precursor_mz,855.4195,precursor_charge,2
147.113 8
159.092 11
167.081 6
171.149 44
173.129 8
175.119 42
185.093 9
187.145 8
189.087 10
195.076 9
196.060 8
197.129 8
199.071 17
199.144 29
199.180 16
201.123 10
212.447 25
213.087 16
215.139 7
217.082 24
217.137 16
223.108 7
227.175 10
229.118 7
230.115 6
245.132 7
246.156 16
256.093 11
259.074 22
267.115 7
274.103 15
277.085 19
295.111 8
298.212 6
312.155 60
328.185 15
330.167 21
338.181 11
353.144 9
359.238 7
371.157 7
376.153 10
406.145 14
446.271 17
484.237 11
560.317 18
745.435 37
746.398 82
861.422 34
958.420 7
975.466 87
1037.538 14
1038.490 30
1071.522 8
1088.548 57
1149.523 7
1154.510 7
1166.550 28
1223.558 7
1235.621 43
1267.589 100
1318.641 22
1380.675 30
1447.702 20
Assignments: y(1)+ = 175.119, y(2)+ = 246.156, y(3)+ = 359.238, y(4)+ = 446.271, y(5)+ = 560.317, y(6)+ = 746.398, y(7)+ = 861.422, y(8)+ = 975.466, y(9)+ = 1088.548, y(10)+ = 1235.621, b(2)+ = 199.144, b(3)+ = 328.185, y(9)-NH3+ = 1071.522, y(12)-CH4SO+ = 1447.702, a(2)+ = 171.149, internal-SI-CO = 173.129, internal-SI = 201.123, internal-VE = 229.118, internal-EM[+15.9949]-H2O = 259.074, internal-M[+15.9949]F-CO = 267.115, internal-EM[+15.9949] = 277.085, internal-M[+15.9949]F = 295.111, internal-VEM[+15.9949] = 376.153, imm W = 159.092
Leading candidate: VVEM[+15.9949]FLNDWNSIAR
Reliability: very high, 99%
Precursor mass error: +0.1 ppm
Explained intensity: 48%
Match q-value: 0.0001
Order not shown by the fragments: none

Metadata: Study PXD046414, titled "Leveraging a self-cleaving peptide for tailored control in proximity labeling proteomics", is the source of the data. The sample comes from Homo sapiens. Sample details: material: cells; extract: streptavidin pull-down of biotinylated proteins. Protein digestion was performed with trypsin. MS instrument: Q Exactive HF. The software merged each recognised isotope cluster into one peak at charge 1.